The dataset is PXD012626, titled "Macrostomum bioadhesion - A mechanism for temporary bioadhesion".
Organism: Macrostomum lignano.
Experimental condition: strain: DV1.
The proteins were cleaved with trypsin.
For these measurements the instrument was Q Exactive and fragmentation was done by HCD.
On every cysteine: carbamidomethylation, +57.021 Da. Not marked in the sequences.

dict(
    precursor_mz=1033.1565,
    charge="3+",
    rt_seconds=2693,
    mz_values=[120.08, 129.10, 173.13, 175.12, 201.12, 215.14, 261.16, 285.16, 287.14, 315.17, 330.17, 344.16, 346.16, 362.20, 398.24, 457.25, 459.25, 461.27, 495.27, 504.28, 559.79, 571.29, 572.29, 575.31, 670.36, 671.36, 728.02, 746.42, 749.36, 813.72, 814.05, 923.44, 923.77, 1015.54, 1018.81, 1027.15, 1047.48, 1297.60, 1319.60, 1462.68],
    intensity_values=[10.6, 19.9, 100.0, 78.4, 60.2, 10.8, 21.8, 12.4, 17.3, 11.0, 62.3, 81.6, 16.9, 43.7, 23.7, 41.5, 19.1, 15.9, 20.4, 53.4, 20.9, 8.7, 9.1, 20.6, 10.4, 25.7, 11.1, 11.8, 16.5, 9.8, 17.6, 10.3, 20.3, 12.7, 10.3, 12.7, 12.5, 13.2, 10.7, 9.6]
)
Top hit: SLEISEQEAAQREESYEETIRDLSER (0.90)
Molecular formula: C127H205N37O53
Monoisotopic mass: 3096.4483 Da
Precursor error: -0.2 ppm
Residues whose order the peaks leave open: S1-L2, I4-E14, S15-E17, T19-D22, L23-E25
Interpreted peaks: 175.12 (y1); 504.28 (y4); 495.27 (y8²⁺); 559.79 (y9²⁺); 749.36 (y12²⁺); 923.44 (y23³⁺); 201.12 (b2); 330.17 (b3); 1297.60 (b22²⁺); 1319.60 (y22-NH3²⁺); 173.13 (a2); 1027.15 (parent-H2O³⁺); 215.14 (int. TI); 923.77 (y23³⁺ iso1)